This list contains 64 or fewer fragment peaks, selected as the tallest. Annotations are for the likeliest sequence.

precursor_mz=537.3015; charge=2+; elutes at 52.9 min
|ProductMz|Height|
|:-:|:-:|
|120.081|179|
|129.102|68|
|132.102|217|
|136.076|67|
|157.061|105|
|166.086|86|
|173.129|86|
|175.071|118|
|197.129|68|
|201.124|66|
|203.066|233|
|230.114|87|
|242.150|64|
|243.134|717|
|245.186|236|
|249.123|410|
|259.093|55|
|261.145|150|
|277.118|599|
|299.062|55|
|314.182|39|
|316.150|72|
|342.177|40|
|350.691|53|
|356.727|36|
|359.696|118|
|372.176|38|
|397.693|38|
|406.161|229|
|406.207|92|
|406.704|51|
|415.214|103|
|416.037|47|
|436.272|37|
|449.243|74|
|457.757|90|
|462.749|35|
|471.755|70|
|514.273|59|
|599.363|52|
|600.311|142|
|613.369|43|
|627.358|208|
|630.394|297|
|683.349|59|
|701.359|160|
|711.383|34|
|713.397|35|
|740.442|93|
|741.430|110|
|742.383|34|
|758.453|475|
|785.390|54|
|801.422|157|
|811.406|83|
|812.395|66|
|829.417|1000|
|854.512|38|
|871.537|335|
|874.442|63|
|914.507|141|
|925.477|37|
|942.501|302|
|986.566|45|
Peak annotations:
| m/z | ion |
|---|---|
| 132.102 | y1 |
| 175.071 | a2 |
| 203.066 | b2 |
| 230.114 | int(TQ) |
| 242.150 | int(LQ) |
| 245.186 | y2 |
| 316.150 | b3 |
| 342.177 | b6-H2O^2+ |
| 406.207 | b7-H2O^2+ |
| 406.704 | b7-NH3^2+ |
| 415.214 | b7^2+ |
| 436.272 | y7^2+ |
| 462.749 | b8-H2O^2+ |
| 471.755 | b8^2+ |
| 514.273 | int(QRTQ) |
| 600.311 | b5 |
| 613.369 | y5-NH3 |
| 630.394 | y5 |
| 683.349 | b6-H2O |
| 701.359 | b6 |
| 740.442 | y6-H2O |
| 741.430 | y6-NH3 |
| 758.453 | y6 |
| 801.422 | a7 |
| 811.406 | b7-H2O |
| 812.395 | b7-NH3 |
| 829.417 | b7 |
| 854.512 | y7-NH3 |
| 871.537 | y7 |
| 914.507 | a8 |
| 925.477 | b8-NH3 |
| 942.501 | b8 |
| 986.566 | y8 |
Leading candidate: SDLQRTQLL
How sure: confident
PTMs: none; Elemental formula: C45H80N14O16; Error: +0.7 ppm; Matched intensity: 56%; Backbone bonds with an ion: 8 of 8; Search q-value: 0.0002; From protein: Polycomb group protein ASXL1 (ASXL1, Q8IXJ9); Residues: 689-697; Measured neutral mass: 1072.588 Da; Order taken from the database: none

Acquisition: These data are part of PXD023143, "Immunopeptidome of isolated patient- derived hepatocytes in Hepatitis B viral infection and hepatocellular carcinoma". The sample is from Homo sapiens. Sample conditions: extract: HLA-I bound peptides (immunoprecipitation). Protease treatment was omitted before the peptides were measured. Setup: Orbitrap Fusion Lumos, HCD.